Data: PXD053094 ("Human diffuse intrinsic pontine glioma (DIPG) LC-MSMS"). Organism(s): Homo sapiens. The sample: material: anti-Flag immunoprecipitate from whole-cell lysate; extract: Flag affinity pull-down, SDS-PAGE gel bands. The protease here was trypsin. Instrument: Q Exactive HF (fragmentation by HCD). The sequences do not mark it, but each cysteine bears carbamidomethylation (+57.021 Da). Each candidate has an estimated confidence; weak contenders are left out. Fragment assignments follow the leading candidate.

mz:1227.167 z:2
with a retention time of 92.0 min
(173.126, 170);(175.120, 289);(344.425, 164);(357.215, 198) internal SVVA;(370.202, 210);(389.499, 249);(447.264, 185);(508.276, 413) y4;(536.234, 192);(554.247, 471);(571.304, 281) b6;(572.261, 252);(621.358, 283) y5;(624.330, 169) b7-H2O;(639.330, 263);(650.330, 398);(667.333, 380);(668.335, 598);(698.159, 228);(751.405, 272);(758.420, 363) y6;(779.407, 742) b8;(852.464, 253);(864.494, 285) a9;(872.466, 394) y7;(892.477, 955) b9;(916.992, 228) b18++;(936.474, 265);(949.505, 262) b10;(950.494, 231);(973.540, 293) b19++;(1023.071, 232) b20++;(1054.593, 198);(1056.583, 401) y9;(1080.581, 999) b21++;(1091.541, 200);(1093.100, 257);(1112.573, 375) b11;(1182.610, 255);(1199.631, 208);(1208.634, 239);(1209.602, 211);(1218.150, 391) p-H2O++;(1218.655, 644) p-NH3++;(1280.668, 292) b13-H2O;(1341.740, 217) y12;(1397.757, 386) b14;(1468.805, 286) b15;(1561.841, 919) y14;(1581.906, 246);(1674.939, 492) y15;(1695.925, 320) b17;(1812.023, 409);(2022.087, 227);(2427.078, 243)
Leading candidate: GLVETAAHLGYSVVAINHIVDFK, probability 99%
PTMs: none | Molecular formula: C113H177N29O32 | Calculated monoisotopic mass: 2452.3114 Da | Share of listed intensity explained: 58% | Bond coverage: 13 of 22 | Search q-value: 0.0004 | Taxon: Homo sapiens | Neutral mass: 2452.319 Da | Residues whose order the peaks leave open: G1-A6, A7-H8, S12-V14, F22-K23